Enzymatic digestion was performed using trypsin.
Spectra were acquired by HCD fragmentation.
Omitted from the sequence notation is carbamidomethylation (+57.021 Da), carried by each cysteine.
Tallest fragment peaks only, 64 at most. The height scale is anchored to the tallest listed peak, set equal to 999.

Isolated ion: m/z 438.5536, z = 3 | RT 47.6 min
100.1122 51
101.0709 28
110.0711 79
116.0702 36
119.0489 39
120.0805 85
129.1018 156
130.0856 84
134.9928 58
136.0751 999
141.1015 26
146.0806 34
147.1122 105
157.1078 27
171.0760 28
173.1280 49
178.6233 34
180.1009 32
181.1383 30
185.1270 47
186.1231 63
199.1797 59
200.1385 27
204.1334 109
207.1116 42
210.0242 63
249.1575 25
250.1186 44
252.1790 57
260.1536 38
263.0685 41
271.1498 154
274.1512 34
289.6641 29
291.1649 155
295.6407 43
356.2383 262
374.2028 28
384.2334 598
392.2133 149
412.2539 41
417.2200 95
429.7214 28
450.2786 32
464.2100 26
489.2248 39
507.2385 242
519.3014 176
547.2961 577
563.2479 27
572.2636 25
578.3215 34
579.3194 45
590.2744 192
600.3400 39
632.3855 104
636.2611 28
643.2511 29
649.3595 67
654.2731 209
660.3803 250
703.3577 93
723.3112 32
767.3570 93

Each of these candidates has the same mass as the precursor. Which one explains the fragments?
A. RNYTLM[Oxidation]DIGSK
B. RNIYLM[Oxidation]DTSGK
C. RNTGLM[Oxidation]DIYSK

The answer is B, RNIYLM[Oxidation]DTSGK.

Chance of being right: 0.99
Fragment annotation:
y1-H2O	129.1018
y1-NH3	130.0856
Y immonium	136.0751
y1	147.1122
y2-H2O	186.1231
y2	204.1334
int. M[Oxidation]D	263.0685
b2	271.1498
b4²⁺	274.1512
y3	291.1649
a3	356.2383
y4-H2O	374.2028
b3	384.2334
y4	392.2133
p-CH4SO³⁺	417.2200
y5-H2O	489.2248
y5	507.2385
a4	519.3014
b4	547.2961
y6-CH4SO	590.2744
a5	632.3855
y6-H2O	636.2611
y6	654.2731
b5	660.3803
y7-CH4SO	703.3577
y7	767.3570